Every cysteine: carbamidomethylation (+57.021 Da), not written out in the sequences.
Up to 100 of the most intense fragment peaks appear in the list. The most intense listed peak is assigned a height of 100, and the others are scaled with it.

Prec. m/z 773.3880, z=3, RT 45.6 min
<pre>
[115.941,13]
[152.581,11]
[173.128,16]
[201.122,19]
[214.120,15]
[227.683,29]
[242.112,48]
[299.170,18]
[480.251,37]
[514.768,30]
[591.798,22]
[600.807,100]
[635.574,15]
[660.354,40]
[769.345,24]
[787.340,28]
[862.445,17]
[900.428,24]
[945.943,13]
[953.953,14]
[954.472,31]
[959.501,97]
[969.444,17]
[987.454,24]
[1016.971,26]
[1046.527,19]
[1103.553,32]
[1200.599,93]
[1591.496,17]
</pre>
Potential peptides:
- LSPSSTETTTLPGSPTTPSLSEK, 90%
Mass error: -5.0 ppm
Explained intensity: 67%
Backbone bonds with an ion: 7 of 22
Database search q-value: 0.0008
From protein: Mucin-12 (MUC12, Q9UKN1)
Protein's organism: Homo sapiens
Residues whose order the peaks leave open: L1-S2, P3-L11, P18-K23
Interpreted peaks:
m/z 660.354: y6
m/z 862.445: y8
m/z 959.501: y9
m/z 480.251: y9++
m/z 1046.527: y10
m/z 1103.553: y11
m/z 1200.599: y12
m/z 600.807: y12++
m/z 201.122: b2
m/z 514.768: y10-H2O++
m/z 591.798: y12-H2O++
m/z 987.454: b10-H2O
m/z 173.128: a2
m/z 242.112: PGS internal

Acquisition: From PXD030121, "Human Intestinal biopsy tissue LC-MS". Sample: Homo sapiens. Experimental condition: material: colon biopsy tissue; clinical group: severe ulcerative colitis; treatment: none (no infliximab history). The peptides result from digestion with trypsin. Measured on Orbitrap Exploris 480 (HCD).